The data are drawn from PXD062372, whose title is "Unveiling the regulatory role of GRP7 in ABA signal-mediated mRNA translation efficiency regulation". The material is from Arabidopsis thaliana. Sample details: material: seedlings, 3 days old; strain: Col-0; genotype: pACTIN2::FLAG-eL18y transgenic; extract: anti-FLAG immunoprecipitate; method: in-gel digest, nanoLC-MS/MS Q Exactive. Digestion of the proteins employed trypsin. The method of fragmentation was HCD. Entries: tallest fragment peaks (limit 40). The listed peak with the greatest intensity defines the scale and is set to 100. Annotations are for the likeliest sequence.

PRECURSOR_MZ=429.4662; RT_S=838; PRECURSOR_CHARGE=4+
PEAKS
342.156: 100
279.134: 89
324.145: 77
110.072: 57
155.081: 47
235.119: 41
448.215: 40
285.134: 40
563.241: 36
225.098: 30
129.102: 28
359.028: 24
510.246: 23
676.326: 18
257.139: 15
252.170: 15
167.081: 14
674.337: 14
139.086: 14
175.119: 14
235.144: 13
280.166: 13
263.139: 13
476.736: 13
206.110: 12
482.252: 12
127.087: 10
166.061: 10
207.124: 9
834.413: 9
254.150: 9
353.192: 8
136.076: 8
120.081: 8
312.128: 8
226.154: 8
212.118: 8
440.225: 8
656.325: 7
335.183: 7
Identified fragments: 279.134 = y2 +PY; 476.736 = y8++; 285.134 = b2 +HF; 342.156 = b3 +G; 510.246 = b5 +PA; 324.145 = b3-H2O; 257.139 = a2; 482.252 = a5; 127.087 = int(GP-CO); 155.081 = int(GP); 207.124 = int(PH-CO); 225.098 = int(HS); 226.154 = int(KP); 235.119 = int(PH); 254.150 = int(PGV); 312.128 = int(SHS); 335.183 = int(HSK-H2O); 353.192 = int(HSK); 440.225 = int(SHSK); 674.337 = int(PHSHSK); 110.072 = immonium H; 120.081 = immonium F; 136.076 = immonium Y
Putative IDs:
#1 HFGPAPGVPHSHSKPY [85%]
#2 other [15%]
Formula: C80H111N23O20 | Calculated monoisotopic mass: 1713.8376 Da | Share of listed intensity explained: 69% | Backbone bonds with an ion: 5 of 15 | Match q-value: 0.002 | Peptide ends: one end was not made by the enzyme | Residues the ladder does not order: H1-F2, P4-A5, P6-V8, P9-K14, P15-Y16